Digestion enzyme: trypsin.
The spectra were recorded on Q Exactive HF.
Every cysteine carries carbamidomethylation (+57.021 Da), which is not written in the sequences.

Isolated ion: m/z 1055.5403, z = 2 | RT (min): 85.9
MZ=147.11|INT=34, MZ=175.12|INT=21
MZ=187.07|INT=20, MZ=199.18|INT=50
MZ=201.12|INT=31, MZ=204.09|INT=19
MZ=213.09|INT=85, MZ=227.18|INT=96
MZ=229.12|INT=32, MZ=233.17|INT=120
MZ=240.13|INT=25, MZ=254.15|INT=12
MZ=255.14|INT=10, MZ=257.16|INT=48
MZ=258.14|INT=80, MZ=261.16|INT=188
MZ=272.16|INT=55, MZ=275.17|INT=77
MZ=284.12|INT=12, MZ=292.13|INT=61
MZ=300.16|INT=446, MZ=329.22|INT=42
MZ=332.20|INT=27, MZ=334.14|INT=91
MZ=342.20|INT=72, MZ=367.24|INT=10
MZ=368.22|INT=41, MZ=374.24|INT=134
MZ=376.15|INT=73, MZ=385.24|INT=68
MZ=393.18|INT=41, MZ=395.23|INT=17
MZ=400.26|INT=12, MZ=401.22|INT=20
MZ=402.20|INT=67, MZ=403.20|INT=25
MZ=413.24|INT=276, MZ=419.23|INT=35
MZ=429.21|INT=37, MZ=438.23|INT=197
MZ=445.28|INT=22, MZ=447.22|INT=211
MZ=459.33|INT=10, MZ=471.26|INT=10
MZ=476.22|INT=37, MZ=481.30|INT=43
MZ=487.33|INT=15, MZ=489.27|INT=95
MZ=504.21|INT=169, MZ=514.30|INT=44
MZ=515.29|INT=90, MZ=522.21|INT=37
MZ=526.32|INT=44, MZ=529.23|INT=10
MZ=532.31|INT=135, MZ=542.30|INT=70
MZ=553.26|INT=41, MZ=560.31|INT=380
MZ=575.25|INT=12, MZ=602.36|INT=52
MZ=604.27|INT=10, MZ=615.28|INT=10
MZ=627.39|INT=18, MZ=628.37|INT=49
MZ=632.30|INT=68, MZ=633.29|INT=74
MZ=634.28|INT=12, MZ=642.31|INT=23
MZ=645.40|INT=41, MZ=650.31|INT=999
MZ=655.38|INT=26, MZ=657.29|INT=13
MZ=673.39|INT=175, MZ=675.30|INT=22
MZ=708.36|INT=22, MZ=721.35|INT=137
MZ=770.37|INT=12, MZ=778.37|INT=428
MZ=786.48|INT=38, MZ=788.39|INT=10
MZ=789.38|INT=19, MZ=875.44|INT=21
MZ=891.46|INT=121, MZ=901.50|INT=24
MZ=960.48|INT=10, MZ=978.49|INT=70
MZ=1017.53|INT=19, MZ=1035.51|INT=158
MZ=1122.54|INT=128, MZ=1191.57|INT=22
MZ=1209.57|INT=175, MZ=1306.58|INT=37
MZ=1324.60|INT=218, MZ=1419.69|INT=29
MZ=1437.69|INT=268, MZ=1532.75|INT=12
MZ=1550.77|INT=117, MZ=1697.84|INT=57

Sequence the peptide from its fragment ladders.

The precursor m/z of 1055.5403 at charge 2+ translates to a neutral mass of 2109.066 Da.

The y ions, taken from the C-terminus, build up from water plus a proton (19.018):
y1 147.11: +128.09 = K
y2 275.17: +128.06 = Q
y3 438.23: +163.06 = Y
y4 553.26: +115.03 = D
y5 650.31: +97.05 = P
y6 721.35: +71.04 = A
y7 778.37: +57.02 = G
y8 891.46: +113.09 = L/I
y9 978.49: +87.03 = S
y10 1035.51: +57.02 = G
y11 1122.54: +87.03 = S
y12 1209.57: +87.03 = S
y13 1324.60: +115.03 = D
y14 1437.69: +113.09 = L/I
y15 1550.77: +113.08 = L/I
y16 1697.84: +147.07 = F
MH+ - last y ion: 412.23 = a gap, left open

Starting from a proton (1.007), the b series reads from the N-terminus:
b 187.07: +186.06 = a gap that could be W, or A + D, or E + G
b 300.16: +113.09 = L/I
b 413.24: +113.08 = L/I
b 560.31: +147.07 = F
b 673.39: +113.08 = L/I
b 786.48: +113.09 = L/I
b 901.50: +115.02 = D

Reading, N- to C-terminus: [gap 186.06]LLFLLDSSGSLGAPDYQK (unresolved stretches are given as masses). I and L are not distinguished.

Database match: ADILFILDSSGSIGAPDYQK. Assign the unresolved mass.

AD accounts for the 186.06 gap (calc. 186.064).
Peptide mass: 2109.063 Da (calculated).

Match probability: 99%
Matched peaks: y1 = 147.11 | b2 = 187.07 | internal-IL-CO = 199.18 | internal-SI = 201.12 | internal-PD = 213.09 | internal-IL = 227.18 | internal-DI = 229.12 | internal-LF-CO = 233.17 | y2-H2O = 257.16 | y2-NH3 = 258.14 | internal-LF = 261.16 | a3 = 272.16 | y2 = 275.17 | internal-APD = 284.12 | internal-YQ = 292.13 | b3 = 300.16 | internal-DIL = 342.20 | internal-ILF = 374.24 | a4 = 385.24 | b4-H2O = 395.23 | b4 = 413.24 | y3 = 438.23 | internal-DILF = 489.27 | internal-PDYQ = 504.21 | a5 = 532.31 | b5-H2O = 542.30 | y4 = 553.26 | b5 = 560.31 | y5-H2O = 632.30 | y5-NH3 = 633.29 | a6 = 645.40 | y5 = 650.31 | b6-H2O = 655.38 | b6 = 673.39 | y6 = 721.35 | y7 = 778.37 | b7 = 786.48 | y8 = 891.46 | b8 = 901.50 | y9-H2O = 960.48 | y9 = 978.49 | y10 = 1035.51 | y11 = 1122.54 | y12-H2O = 1191.57 | y12 = 1209.57 | y13 = 1324.60 | y14 = 1437.69 | y15-H2O = 1532.75 | y15 = 1550.77 | y16 = 1697.84